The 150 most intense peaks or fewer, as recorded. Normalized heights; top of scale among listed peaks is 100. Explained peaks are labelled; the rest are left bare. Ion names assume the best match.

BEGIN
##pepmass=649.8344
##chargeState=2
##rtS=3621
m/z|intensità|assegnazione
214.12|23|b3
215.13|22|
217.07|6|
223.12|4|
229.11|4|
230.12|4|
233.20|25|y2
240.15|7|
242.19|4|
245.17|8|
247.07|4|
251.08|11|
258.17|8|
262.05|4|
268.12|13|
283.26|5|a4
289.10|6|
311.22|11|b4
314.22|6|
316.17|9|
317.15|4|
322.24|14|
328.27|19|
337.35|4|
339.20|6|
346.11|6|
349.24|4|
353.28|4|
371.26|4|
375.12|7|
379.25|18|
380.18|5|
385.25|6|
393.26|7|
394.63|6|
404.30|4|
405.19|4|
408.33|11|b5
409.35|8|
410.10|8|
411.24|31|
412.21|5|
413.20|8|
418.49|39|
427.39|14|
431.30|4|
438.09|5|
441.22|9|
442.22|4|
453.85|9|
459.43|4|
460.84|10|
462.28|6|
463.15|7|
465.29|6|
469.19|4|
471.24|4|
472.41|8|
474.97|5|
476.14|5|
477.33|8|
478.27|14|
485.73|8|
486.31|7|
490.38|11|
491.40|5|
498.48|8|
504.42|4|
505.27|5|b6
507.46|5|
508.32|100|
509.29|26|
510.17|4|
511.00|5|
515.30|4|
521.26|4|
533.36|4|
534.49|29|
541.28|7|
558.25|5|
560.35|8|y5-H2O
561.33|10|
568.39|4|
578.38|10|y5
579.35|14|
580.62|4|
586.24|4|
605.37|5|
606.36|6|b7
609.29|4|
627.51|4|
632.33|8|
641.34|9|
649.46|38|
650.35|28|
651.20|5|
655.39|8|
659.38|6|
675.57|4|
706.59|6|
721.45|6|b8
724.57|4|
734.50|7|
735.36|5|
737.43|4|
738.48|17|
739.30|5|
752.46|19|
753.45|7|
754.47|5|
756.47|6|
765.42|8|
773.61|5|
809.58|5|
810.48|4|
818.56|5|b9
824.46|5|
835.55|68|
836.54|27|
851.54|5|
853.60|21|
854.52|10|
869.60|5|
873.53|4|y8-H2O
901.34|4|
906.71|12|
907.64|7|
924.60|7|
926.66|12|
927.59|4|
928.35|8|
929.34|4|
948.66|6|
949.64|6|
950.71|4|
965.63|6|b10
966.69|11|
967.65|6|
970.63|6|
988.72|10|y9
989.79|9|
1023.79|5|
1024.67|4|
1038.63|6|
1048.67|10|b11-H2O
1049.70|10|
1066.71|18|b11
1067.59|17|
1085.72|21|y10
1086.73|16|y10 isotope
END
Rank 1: AAAPPPTDPFTLT
Probability correct: 99%
Mods: none | Chemical formula: C60H91N13O19 | Theoretical neutral mass: 1297.6554 Da | Matched intensity: 14% | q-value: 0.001 | Precursor neutral mass: 1297.654 Da | Termini: one end was not made by the enzyme

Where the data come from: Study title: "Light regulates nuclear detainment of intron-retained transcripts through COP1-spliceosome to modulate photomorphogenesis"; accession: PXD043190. Sample organism: Arabidopsis thaliana. Recorded for this sample: genotype: DCS4 overexpression (Flag tag); treatment: immunoprecipitation bait DCS4 (Flag tag). Cleaved with trypsin. Data were collected with HCD fragmentation on Orbitrap Fusion. Fragments were measured at unit resolution, so match them within 0.5 m/z.